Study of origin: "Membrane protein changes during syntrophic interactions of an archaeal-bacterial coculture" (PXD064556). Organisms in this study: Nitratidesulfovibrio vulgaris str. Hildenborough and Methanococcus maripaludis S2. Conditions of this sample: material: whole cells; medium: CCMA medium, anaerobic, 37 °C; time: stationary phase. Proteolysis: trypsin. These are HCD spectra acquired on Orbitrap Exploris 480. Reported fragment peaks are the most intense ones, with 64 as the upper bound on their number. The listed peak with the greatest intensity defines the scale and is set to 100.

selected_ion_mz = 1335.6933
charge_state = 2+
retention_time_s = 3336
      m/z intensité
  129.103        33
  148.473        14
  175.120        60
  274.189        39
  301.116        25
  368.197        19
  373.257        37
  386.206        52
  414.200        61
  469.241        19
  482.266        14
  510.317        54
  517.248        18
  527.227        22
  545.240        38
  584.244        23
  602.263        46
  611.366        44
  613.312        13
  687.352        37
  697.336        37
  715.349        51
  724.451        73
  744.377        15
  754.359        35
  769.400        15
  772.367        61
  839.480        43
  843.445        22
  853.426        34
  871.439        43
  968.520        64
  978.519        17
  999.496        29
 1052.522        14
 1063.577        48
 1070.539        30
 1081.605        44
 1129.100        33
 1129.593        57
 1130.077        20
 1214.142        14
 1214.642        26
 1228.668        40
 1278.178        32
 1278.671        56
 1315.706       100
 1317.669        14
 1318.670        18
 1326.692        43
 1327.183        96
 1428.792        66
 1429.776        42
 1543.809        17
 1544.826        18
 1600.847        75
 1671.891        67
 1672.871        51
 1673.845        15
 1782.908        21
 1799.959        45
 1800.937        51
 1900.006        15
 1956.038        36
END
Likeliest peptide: N(deam)GAGLMGLGVQAGDISFIEDLTHVVR
Probability: 99%
Mods: deamidation on N1; Elemental formula: C116H188N32O38S; Precursor error: +8.9 ppm; Explained intensity: 82%; Backbone bonds with an ion: 24 of 25; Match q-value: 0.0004; Protein: Porin (DVU_0273, Q72FE1); Measured neutral mass: 2669.372 Da; Stretches of unproven order: G2-A3
Fragment ions:
175.120 → y1
274.189 → y2
301.116 → b4
373.257 → y3
386.206 → a5
414.200 → b5
510.317 → y4
517.248 → a6
527.227 → b6-H2O
545.240 → b6
602.263 → b7
611.366 → y5
687.352 → a8
697.336 → b8-H2O
715.349 → b8
724.451 → y6
744.377 → a9
754.359 → b9-H2O
772.367 → b9
839.480 → y7
843.445 → a10
853.426 → b10-H2O
871.439 → b10
968.520 → y8
978.519 → y18²⁺
999.496 → b11
1052.522 → b12-H2O
1063.577 → y20²⁺
1070.539 → b12
1081.605 → y9
1129.100 → y21²⁺
1129.593 → y21²⁺ iso1
1214.142 → y23²⁺
1214.642 → y23²⁺ iso1
1228.668 → y10
1278.178 → y25²⁺
1278.671 → y25²⁺ iso1
1315.706 → y11
1326.692 → precursor-H2O²⁺
1327.183 → precursor-NH3²⁺
1428.792 → y12
1543.809 → y13
1600.847 → y14
1671.891 → y15
1782.908 → y16-NH3
1956.038 → y18